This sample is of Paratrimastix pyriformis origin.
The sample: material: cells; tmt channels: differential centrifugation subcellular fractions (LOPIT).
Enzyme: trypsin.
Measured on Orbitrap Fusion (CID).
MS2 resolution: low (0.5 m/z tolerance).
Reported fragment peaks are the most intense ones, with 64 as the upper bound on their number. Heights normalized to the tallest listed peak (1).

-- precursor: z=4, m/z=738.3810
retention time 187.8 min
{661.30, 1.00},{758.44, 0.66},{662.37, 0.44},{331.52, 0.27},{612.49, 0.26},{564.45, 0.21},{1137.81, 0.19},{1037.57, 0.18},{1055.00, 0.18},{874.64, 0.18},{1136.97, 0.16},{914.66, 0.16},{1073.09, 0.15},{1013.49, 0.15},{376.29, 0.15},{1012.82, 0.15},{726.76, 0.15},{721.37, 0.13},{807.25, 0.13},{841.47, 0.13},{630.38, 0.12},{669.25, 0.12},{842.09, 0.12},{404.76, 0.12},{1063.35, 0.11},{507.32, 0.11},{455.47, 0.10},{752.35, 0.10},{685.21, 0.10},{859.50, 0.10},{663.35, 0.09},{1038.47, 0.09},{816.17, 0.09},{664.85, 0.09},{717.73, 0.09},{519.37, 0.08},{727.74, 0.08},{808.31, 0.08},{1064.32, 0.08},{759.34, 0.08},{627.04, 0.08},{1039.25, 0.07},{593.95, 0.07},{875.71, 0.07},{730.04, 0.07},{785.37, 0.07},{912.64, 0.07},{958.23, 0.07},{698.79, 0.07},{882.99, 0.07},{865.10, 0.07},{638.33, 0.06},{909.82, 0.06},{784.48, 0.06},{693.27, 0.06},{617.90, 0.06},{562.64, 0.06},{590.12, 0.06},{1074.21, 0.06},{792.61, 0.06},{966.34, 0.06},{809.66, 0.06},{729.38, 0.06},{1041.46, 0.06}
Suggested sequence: (tmt)-GETLEDYWNFTLETITFPGMK(tmt) (0.99)
Molecular formula: C131[13C]8H206N26[15N]2O40S; Theoretical neutral mass: 2949.4876 Da; Precursor error: +2.5 ppm; Bonds covered: 11 of 20; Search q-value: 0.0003; Protein match: Adenosylhomocysteinase (PAPYR_7721, A0ABQ8UEP3); Protein positions: 102-122; Measured neutral mass: 2949.495 Da; Stretches of unproven order: G1-L4, E5-D6, W8-L12, T14-I15
Peak annotations:
{661.30, 1.00} [y4],{758.44, 0.66} [?],{662.37, 0.44} [y4 M+1],{331.52, 0.27} [y4++],{612.49, 0.26} [b8++ or b4-H2O],{564.45, 0.21} [y3],{1137.81, 0.19} [?],{1037.57, 0.18} [b7],{1055.00, 0.18} [?],{874.64, 0.18} [b6],{1136.97, 0.16} [?],{914.66, 0.16} [b13++],{1073.09, 0.15} [?],{1013.49, 0.15} [?],{376.29, 0.15} [y1],{1012.82, 0.15} [b15-H2O++],{726.76, 0.15} [?],{721.37, 0.13} [?],{807.25, 0.13} [?],{841.47, 0.13} [?],{630.38, 0.12} [b4],{669.25, 0.12} [?],{842.09, 0.12} [?],{404.76, 0.12} [y5++],{1063.35, 0.11} [?],{507.32, 0.11} [y2],{455.47, 0.10} [y6++],{752.35, 0.10} [?],{685.21, 0.10} [?],{859.50, 0.10} [?],{663.35, 0.09} [?],{1038.47, 0.09} [b7 M+1],{816.17, 0.09} [?],{664.85, 0.09} [?],{717.73, 0.09} [?],{519.37, 0.08} [?],{727.74, 0.08} [?],{808.31, 0.08} [?],{1064.32, 0.08} [?],{759.34, 0.08} [?],{627.04, 0.08} [y9++],{1039.25, 0.07} [?],{593.95, 0.07} [?],{875.71, 0.07} [b6 M+1],{730.04, 0.07} [?],{785.37, 0.07} [?],{912.64, 0.07} [?],{958.23, 0.07} [?],{698.79, 0.07} [?],{882.99, 0.07} [?],{865.10, 0.07} [?],{638.33, 0.06} [?],{909.82, 0.06} [?],{784.48, 0.06} [b11-H2O++],{693.27, 0.06} [?],{617.90, 0.06} [?],{562.64, 0.06} [?],{590.12, 0.06} [?],{1074.21, 0.06} [?],{792.61, 0.06} [?],{966.34, 0.06} [?],{809.66, 0.06} [?],{729.38, 0.06} [?],{1041.46, 0.06} [?]